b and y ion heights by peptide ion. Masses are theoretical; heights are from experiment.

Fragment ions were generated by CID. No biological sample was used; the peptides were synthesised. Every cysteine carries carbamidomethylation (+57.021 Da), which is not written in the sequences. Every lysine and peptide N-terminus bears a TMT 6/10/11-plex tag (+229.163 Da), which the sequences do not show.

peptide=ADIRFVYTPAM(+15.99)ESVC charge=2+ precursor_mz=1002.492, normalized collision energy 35
301.207 = 400 b1
365.149 = 200 y3
416.234 = 8700 b2
494.192 = 200 y4
529.318 = 500 b3
547.813 = 100 b7^2
598.337 = 400 b8^2
641.227 = 300 y5
646.864 = 200 b9^2
682.382 = 1100 b10^2
685.419 = 700 b4
755.900 = 1500 b11^2
809.317 = 3701 y7
820.421 = 3100 b12^2
832.488 = 7402 b5
852.392 = 100 y14^2
863.937 = 9901 b13^2
910.365 = 1600 y8
913.471 = 9999 b14^2
931.556 = 2800 b6
1073.428 = 400 y9
1094.620 = 4099 b7
1195.667 = 7597 b8
1319.565 = 300 y11
1363.757 = 1300 b10
1475.666 = 500 y12
1510.793 = 400 b11
1588.750 = 6201 y13
1639.835 = 400 b12
1703.777 = 400 y14
1726.867 = 300 b13
1825.936 = 300 b14

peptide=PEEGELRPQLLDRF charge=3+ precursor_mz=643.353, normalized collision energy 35
322.187 = 1389 y2
444.751 = 278 y7^2
456.266 = 555 b2
520.782 = 1389 b7^2
550.298 = 278 y4
569.309 = 139 b8^2
579.343 = 9999 y9^2
585.308 = 972 b3
633.338 = 278 b9^2
663.382 = 417 y5
672.375 = 1528 y11^2
689.880 = 555 b10^2
736.896 = 972 y12^2
746.422 = 695 b11^2
771.372 = 4306 b5
791.441 = 139 y6
801.418 = 139 y13^2
803.936 = 6806 b12^2
881.986 = 139 b13^2
884.456 = 139 b6
888.494 = 2221 y7

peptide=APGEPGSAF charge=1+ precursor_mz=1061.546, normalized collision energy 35
301.207 = 400 b1
381.177 = 100 y4
455.282 = 400 b3
478.230 = 3899 y5
584.324 = 6601 b4
681.377 = 200 b5
738.398 = 400 b6
761.346 = 9999 y8
825.430 = 1300 b7
896.468 = 2800 b8

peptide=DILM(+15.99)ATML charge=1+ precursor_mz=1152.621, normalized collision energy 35
345.197 = 1000 b1
458.281 = 1500 b2
571.365 = 4099 b3
718.401 = 3200 b4
789.438 = 3999 b5
808.431 = 1200 y7
890.485 = 7001 b6
1021.526 = 9999 b7

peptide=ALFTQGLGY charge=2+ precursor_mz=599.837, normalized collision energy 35
182.081 = 1379 y1
239.103 = 5517 y2
352.187 = 690 y3
409.208 = 2413 y4
414.291 = 1034 b2
537.267 = 1723 y5
561.360 = 4137 b3
638.314 = 2068 y6
662.407 = 2068 b4
785.383 = 345 y7
790.466 = 4137 b5
847.488 = 9309 b6
898.467 = 345 y8
960.572 = 9999 b7
1017.593 = 4482 b8

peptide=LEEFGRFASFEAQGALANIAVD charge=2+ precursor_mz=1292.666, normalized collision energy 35
472.297 = 300 b2
601.339 = 400 b3
748.408 = 200 b4
771.893 = 200 b11^2
871.441 = 600 b13^2
899.952 = 1000 b14^2
935.470 = 2400 b15^2
961.530 = 400 b6
971.516 = 200 y10
992.012 = 2700 b16^2
1027.531 = 3401 b17^2
1042.553 = 100 y11
1084.552 = 8798 b18^2
1108.599 = 500 b7
1141.094 = 8700 b19^2
1171.595 = 300 y12
1176.613 = 9999 b20^2
1179.636 = 1000 b8
1226.147 = 6801 b21^2
1266.668 = 700 b9
1405.696 = 300 y14
1413.736 = 400 b10
1476.733 = 100 y15
1542.779 = 1100 b11
1613.816 = 700 b12
1741.875 = 800 b13
1798.896 = 200 b14
1836.924 = 300 y18
1869.933 = 700 b15
1983.017 = 600 b16
1983.992 = 400 y19

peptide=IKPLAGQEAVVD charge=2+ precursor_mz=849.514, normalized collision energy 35
343.254 = 200 b1
532.261 = 100 y5
583.887 = 300 b7^2
648.408 = 2099 b8^2
678.390 = 100 y11^2
683.927 = 7201 b9^2
700.512 = 700 b2
717.341 = 200 y7
733.461 = 9999 b10^2
782.995 = 6098 b11^2
788.378 = 100 y8
797.565 = 100 b3
910.649 = 200 b4
981.686 = 300 b5
998.515 = 200 y10
1166.766 = 200 b7
1366.846 = 100 b9

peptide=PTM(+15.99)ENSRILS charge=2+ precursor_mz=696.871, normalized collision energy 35
219.134 = 100 y2
345.201 = 200 y6^2
428.271 = 1000 b2
483.240 = 200 y8^2
488.319 = 600 y4
531.266 = 5200 b7^2
533.763 = 400 y9^2
575.306 = 1200 b3
587.808 = 3999 b8^2
644.350 = 9999 b9^2
689.394 = 1899 y6
704.349 = 1100 b4
818.392 = 1300 b5
905.424 = 400 b6
965.472 = 300 y8
1066.520 = 300 y9
1174.609 = 1000 b8

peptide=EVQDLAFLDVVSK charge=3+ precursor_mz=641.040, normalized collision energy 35
331.226 = 185 y4^2
376.276 = 9999 y1
445.281 = 185 y6^2
463.308 = 5741 y2
562.376 = 3334 y3
610.876 = 185 y9^2
661.445 = 370 y4
776.472 = 741 y5
814.451 = 185 b5
885.488 = 1111 b6
1032.556 = 370 b7
1260.667 = 185 b9

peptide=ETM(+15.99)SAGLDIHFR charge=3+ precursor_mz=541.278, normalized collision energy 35
175.119 = 606 y1
230.127 = 2121 y3^2
286.669 = 2424 y4^2
322.187 = 3029 y2
344.182 = 1817 y5^2
359.213 = 909 b1
400.724 = 1817 y6^2
429.235 = 3635 y7^2
459.246 = 5454 y3
460.260 = 2727 b2
464.754 = 1212 y8^2
508.270 = 1817 y9^2
572.330 = 3635 y4
581.787 = 303 y10^2
607.296 = 2424 b3
632.311 = 909 y11^2
650.824 = 2727 b10^2
687.357 = 9999 y5
694.328 = 2727 b4
724.358 = 2424 b11^2
765.365 = 2727 b5
800.441 = 1817 y6
822.386 = 5151 b6
857.463 = 7880 y7
928.500 = 606 y8
935.471 = 909 b7
1015.532 = 303 y9
1050.497 = 1515 b8
1163.582 = 606 b9

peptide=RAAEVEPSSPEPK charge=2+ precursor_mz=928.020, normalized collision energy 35
376.276 = 500 y1
386.271 = 600 b1
457.308 = 200 b2
473.328 = 9999 y2
528.346 = 300 b3
578.812 = 200 b9^2
602.371 = 200 y3
627.338 = 200 b10^2
657.388 = 2400 b4
691.859 = 400 b11^2
699.424 = 2700 y4
740.386 = 400 b12^2
756.457 = 1200 b5
786.456 = 900 y5
885.499 = 7201 b6
970.541 = 6401 y7
982.552 = 100 b7
1069.584 = 500 b8
1099.583 = 700 y8
1156.616 = 1000 b9
1198.652 = 1700 y9
1253.669 = 200 b10
1327.694 = 300 y10
1382.711 = 9799 b11
1398.731 = 400 y11
1469.769 = 400 y12
1479.764 = 300 b12

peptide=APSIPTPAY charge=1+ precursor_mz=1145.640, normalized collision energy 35
350.171 = 1000 y3
398.260 = 200 b2
451.219 = 100 y4
485.292 = 2400 b3
548.271 = 2900 y5
598.376 = 9999 b4
661.356 = 400 y6
695.429 = 300 b5
796.477 = 5000 b6
845.440 = 5600 y8
964.567 = 2800 b8

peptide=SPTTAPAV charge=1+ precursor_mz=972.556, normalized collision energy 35
317.202 = 500 b1
515.303 = 500 b3
616.350 = 2700 b4
656.361 = 1300 y7
687.387 = 9999 b5
784.440 = 200 b6
855.477 = 1400 b7

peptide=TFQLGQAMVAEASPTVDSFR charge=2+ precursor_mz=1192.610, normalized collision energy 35
409.219 = 5097 y3
478.286 = 1800 b2
524.246 = 1200 y4
554.767 = 100 y10^2
590.286 = 200 y11^2
606.345 = 7900 b3
623.315 = 400 y5
705.340 = 100 y13^2
719.429 = 5200 b4
724.362 = 500 y6
740.859 = 100 y14^2
776.450 = 3000 b5
821.415 = 6801 y7
833.399 = 200 y16^2
889.941 = 900 y17^2
904.509 = 8798 b6
908.447 = 5898 y8
953.970 = 200 y18^2
975.546 = 9799 b7
979.484 = 9999 y9
1027.504 = 400 y19^2
1106.587 = 9901 b8
1108.527 = 4799 y10
1179.564 = 4199 y11
1205.655 = 6401 b9
1276.692 = 5600 b10
1278.632 = 5898 y12
1405.735 = 6298 b11
1409.673 = 6098 y13
1476.772 = 6498 b12
1480.710 = 6899 y14
1563.804 = 4299 b13
1608.769 = 1400 y15
1660.857 = 200 b14
1665.790 = 7900 y16
1761.904 = 600 b15
1778.874 = 3300 y17
1860.973 = 500 b16
1906.933 = 900 y18
1976.000 = 3200 b17